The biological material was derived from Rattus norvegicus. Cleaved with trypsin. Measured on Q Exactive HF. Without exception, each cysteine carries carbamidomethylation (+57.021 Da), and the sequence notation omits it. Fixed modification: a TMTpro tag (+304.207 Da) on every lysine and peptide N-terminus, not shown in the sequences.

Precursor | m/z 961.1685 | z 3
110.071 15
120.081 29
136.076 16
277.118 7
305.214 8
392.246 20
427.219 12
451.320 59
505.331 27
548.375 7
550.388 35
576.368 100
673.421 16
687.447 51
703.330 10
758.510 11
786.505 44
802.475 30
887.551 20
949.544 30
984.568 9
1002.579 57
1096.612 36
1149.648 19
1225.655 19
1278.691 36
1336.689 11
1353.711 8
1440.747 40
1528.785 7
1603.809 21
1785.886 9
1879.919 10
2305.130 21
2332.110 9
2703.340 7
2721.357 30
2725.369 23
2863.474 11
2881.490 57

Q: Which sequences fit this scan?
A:
1. SIAPITDFEYSQEFFDHVK (confident, 99%)

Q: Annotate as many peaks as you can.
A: 110.071 imm H, 120.081 imm F, 136.076 imm Y, 277.118 FE internal, 305.214 whole tag, 392.246 b1, 427.219 PITD internal, 451.320 y1, 505.331 b2, 548.375 a3, 550.388 y2, 576.368 b3, 673.421 b4, 687.447 y3, 703.330 PITDFE internal, 758.510 a5, 786.505 b5, 802.475 y4, 887.551 b6, 949.544 y5, 984.568 b7-H2O, 1002.579 b7, 1096.612 y6, 1149.648 b8, 1225.655 y7, 1278.691 b9, 1336.689 y8-NH3, 1353.711 y8, 1440.747 y9, 1528.785 b11, 1603.809 y10, 1785.886 b13, 1879.919 y12, 2332.110 b17, 2881.490 prec

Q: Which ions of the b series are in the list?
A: b1, b2, b3, b4, b5, b6, b7, b8, b9, b11, b13 and b17.

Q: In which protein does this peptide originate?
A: Guanine nucleotide-binding protein G(olf) subunit alpha (Gnal, P38406), residues 120 to 138.

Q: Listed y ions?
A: y1, y2, y3, y4, y5, y6, y7, y8, y9, y10 and y12.

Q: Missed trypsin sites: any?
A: None.